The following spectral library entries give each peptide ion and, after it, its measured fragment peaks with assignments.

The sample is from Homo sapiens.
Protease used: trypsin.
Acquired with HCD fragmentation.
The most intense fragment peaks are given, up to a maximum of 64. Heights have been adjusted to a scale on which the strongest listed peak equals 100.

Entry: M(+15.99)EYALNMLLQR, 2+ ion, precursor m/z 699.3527
110.0726/3,
120.0821/6,
129.1033/3,
136.0766/21 [Imm-Y],
167.0825/3,
175.1199/20 [y1],
185.0572/6,
185.0930/10,
185.1659/3,
195.0773/2,
213.0884/4 [b2-CH4SO],
228.1358/3 [int(LN)],
231.0809/2,
235.1095/2 [int(YA)],
237.1242/9,
249.0918/32 [a2],
259.0765/17 [b2-H2O],
265.1204/3,
277.0869/52 [b2],
286.1521/3 [y2-NH3],
302.1164/2,
303.0996/7,
303.1788/17 [y2],
305.1828/2,
313.0266/2,
348.1198/11,
348.1572/6,
358.1416/2,
359.1764/2 [int(LNM)],
376.1526/18 [b3-CH4SO],
392.1455/2,
399.2361/2 [y3-NH3],
412.1558/6 [a3],
416.2636/28 [y3],
419.1573/2,
422.1398/6 [b3-H2O],
440.1511/65 [b3],
447.1874/7 [b4-CH4SO],
511.1871/18 [b4],
529.3502/19 [y4],
560.2775/3 [b5-CH4SO],
601.2621/3,
624.2803/2,
630.8289/11,
660.3901/31 [y5],
667.3546/13 [precursor-CH4SO^2],
690.3571/2,
690.8416/3 [precursor-NH3^2],
757.4088/6 [y6-NH3],
774.4323/81 [y6],
785.4088/3,
864.4037/3,
869.3550/6 [b7],
887.5178/85 [y7],
941.5264/4 [y8-NH3],
958.5563/100 [y8],
978.5056/2,
1100.5983/3,
1104.6010/6 [y9-NH3],
1121.6184/81 [y9],
1132.5729/6,
1250.6613/12 [y10],
1260.6453/14,
1326.0020/2
Confidence: 0.99

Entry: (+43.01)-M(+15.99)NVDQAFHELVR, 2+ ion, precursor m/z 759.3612
101.0713/7 [Imm-Q],
102.0552/7 [Imm-E],
110.0715/25 [Imm-H],
116.0707/6,
120.0808/9 [Imm-F],
126.1277/15,
127.0503/10,
127.1248/15,
127.1311/22,
128.1282/17,
129.1377/20,
130.1349/20,
131.1383/31,
158.0921/7 [y1-NH3],
163.0534/13 [a1],
175.1188/63 [y1],
186.1237/18 [int(NV-CO)],
191.0482/100 [b1],
198.0873/15,
214.1182/6 [int(NV)],
217.0639/11,
224.0662/10,
230.1699/30,
241.0928/15 [b2-CH4SO],
243.0436/14,
244.0927/12 [int(DQ)],
262.0853/14,
267.1081/8 [int(HE)],
274.1869/18 [y2],
278.1133/14,
285.1342/10 [int(FH)],
288.0645/45 [b2-NH3],
305.0909/40 [b2],
315.1288/8 [int(DQA)],
340.1609/6 [b3-CH4SO],
342.1113/89,
359.1376/19,
361.1528/8,
376.1638/8 [a3],
376.2754/12,
380.1919/6 [int(HEL)],
387.1323/12 [b3-NH3],
387.2708/28 [y3],
404.1587/11 [b3],
414.1766/8 [int(FHE)],
439.1262/8,
479.2602/6 [int(HELV)],
485.1330/8,
491.2660/7 [y8-H2O^2],
491.7590/18 [y8-NH3^2],
502.1591/9 [b4-NH3],
516.3140/28 [y4],
637.2549/6,
653.3719/49 [y5],
689.3719/7,
710.3332/6,
715.3838/11,
800.4408/38 [y6],
871.4775/41 [y7],
982.5065/19 [y8-NH3],
999.5364/34 [y8],
1114.5631/47 [y9],
1213.6190/6,
1327.6567/8
Confidence: 0.99